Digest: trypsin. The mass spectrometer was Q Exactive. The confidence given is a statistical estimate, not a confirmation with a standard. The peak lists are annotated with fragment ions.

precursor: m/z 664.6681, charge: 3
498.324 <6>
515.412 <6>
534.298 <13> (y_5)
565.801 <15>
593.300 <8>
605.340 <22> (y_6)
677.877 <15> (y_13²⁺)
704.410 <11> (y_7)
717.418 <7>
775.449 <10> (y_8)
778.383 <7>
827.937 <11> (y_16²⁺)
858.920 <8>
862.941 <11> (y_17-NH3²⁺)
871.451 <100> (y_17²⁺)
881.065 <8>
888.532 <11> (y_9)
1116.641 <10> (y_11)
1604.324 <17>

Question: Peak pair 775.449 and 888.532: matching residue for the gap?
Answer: Observed difference: 113.083. Matching residue: leucine or isoleucine (L/I). Residue mass: 113.084.

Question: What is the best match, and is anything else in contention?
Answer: SYSGNETHLDLAVASGSKR 99%

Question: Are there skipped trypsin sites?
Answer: n = 1; after K18.

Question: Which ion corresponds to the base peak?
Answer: The peak at m/z 871.451 belongs to y_17²⁺, i.e. the last 17 residues (SGNETHLDLAVASGSKR), charge 2+.